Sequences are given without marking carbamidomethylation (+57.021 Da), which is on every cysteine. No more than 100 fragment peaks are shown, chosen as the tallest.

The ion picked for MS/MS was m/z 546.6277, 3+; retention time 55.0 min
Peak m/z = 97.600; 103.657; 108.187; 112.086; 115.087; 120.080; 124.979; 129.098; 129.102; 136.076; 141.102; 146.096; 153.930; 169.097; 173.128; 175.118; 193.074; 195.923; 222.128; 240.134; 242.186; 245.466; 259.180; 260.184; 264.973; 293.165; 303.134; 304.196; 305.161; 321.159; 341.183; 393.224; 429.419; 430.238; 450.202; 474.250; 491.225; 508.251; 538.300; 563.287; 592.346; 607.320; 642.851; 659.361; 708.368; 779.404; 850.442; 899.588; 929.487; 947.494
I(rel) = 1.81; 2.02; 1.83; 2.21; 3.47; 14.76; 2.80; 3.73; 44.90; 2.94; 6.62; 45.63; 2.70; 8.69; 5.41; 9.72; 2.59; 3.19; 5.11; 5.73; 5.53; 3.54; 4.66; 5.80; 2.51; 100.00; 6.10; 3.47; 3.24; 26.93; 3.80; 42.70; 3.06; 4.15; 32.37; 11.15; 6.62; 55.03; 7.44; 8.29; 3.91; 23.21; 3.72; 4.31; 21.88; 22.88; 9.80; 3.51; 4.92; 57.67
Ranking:
  (+26)-FFELKPAATVDAFR (0.85)
Modifications: an acetaldehyde adduct on the N-terminus
Monoisotopic mass: 1636.8613 Da
Intensity explained: 82%
Bonds covered: 11 of 13
Order not shown by the fragments: F1-F2, A12-F13
Fragment assignments:
m/z 175.118: y1
m/z 393.224: y3
m/z 508.251: y4
m/z 607.320: y5
m/z 708.368: y6
m/z 779.404: y7
m/z 850.442: y8
m/z 947.494: y9
m/z 474.250: y9++
m/z 538.300: y10++
m/z 659.361: y12++
m/z 321.159: b2
m/z 450.202: b3
m/z 563.287: b4
m/z 430.238: b7++
m/z 305.161: y2-NH3
m/z 491.225: y4-NH3
m/z 929.487: y9-H2O
m/z 146.096: a1
m/z 293.165: a2
m/z 141.102: internal-PA-CO
m/z 169.097: internal-PA
m/z 240.134: internal-PAA
m/z 242.186: internal-LK
m/z 341.183: internal-PAAT
m/z 112.086: imm. R-NH3
m/z 120.080: imm. F

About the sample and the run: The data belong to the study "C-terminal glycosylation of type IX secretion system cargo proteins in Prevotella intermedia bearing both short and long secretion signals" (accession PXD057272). The biological source of the sample is Prevotella intermedia ATCC 25611 = DSM 20706. Sample conditions: strain: ATCC 25611; medium: brain-heart infusion and tryptic soy broth with hemin, vitamin K and cysteine; time: 24 h growth. Enzyme used for proteolysis: trypsin. The spectra were recorded on Orbitrap Fusion Lumos.